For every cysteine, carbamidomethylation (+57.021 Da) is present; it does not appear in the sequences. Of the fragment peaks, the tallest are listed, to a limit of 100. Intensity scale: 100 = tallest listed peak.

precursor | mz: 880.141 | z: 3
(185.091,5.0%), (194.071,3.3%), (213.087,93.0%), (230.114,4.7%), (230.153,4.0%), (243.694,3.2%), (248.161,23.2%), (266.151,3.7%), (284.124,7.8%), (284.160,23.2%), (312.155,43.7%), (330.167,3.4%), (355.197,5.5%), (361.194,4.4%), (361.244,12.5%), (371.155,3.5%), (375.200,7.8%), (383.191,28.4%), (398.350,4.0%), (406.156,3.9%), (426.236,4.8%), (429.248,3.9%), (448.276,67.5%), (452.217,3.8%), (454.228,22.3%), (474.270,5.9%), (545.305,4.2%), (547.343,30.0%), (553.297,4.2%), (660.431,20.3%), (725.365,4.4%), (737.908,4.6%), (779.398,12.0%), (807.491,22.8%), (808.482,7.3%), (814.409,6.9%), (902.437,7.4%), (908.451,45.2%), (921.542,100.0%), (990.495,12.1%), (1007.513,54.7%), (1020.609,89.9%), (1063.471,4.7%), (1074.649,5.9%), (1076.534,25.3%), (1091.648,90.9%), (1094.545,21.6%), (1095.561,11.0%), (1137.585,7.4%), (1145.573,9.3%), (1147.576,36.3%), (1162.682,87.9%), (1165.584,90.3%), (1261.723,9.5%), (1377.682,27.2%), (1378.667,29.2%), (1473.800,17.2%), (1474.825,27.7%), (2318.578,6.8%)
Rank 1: KLNFFEEVSAPDVAAVNFLVSLTK
Posterior probability: 0.99
Lower-ranked matches: none in contention
Modified residues: none
Molecular formula: C123H192N28O36
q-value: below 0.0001
Source protein: Importin N-terminal domain-containing protein (SMACR_05388, A0A8S8ZIZ8)
Neutral mass: 2637.401 Da
Order taken from the database: K1-E6, P11-D12, T23-K24
What each peak is:
185.091 PD-CO internal
213.087 PD internal
230.153 y2-H2O
248.161 y2
284.124 APD internal
312.155 PDV internal
355.197 VSAP internal
361.244 y3
371.155 SAPD internal
375.200 LNF internal
383.191 APDV internal
448.276 y4
454.228 PDVAA internal
474.270 VNFL internal
547.343 y5
553.297 PDVAAV internal
660.431 y6
779.398 b6
807.491 y7
908.451 b7
921.542 y8
990.495 b8-NH3
1007.513 b8
1020.609 y9
1076.534 b9-H2O
1091.648 y10
1094.545 b9
1147.576 b10-H2O
1162.682 y11
1165.584 b10
1377.682 b12

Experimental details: The sample analysed here came from Sordaria macrospora. The sample: strain: R19027 (wild type); genotype: wild type; genome: PRJNA391581; material: mycelium; time: 7 days; medium: BMM liquid medium; method: trypsin digestion, pH 8. Peptides were produced with trypsin as the protease.